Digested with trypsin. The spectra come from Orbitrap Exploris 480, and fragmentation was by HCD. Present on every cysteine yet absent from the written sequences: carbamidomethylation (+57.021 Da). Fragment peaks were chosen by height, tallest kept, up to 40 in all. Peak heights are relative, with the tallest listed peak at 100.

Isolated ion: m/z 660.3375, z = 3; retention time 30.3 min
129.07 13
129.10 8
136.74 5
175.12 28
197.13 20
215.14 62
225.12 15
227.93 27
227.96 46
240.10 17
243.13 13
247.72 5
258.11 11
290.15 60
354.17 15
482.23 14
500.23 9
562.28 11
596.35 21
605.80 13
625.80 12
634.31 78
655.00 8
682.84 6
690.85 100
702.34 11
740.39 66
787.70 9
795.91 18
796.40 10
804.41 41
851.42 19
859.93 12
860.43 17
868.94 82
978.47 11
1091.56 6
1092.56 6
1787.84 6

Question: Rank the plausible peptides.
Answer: EIEQVIGSHRQPSLDDR (confidence 0.99)

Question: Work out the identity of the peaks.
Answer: y1 = 175.12 | y2 = 290.15 | y6 = 702.34 | y9 2+ = 562.28 | y10 2+ = 605.80 | y11 2+ = 634.31 | y12 2+ = 690.85 | y13 2+ = 740.39 | y14 2+ = 804.41 | y15 2+ = 868.94 | b2 = 243.13 | b4 = 500.23 | y11-NH3 2+ = 625.80 | y14-NH3 2+ = 795.91 | y15-H2O 2+ = 859.93 | y15-NH3 2+ = 860.43 | b2-H2O = 225.12 | b3-H2O = 354.17 | b4-H2O = 482.23 | b16-NH3 = 1787.84 | a2 = 215.14 | int EQ-H2O = 240.10 | int EQ = 258.11

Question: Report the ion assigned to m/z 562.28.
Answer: m/z 562.28 is due to y9 2+, that is, the last 9 residues (HRQPSLDDR), charge 2+.

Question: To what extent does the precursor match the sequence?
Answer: Computed m/z 660.3362, giving +1.9 ppm error.

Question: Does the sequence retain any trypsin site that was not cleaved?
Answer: Yes, 1: after R10.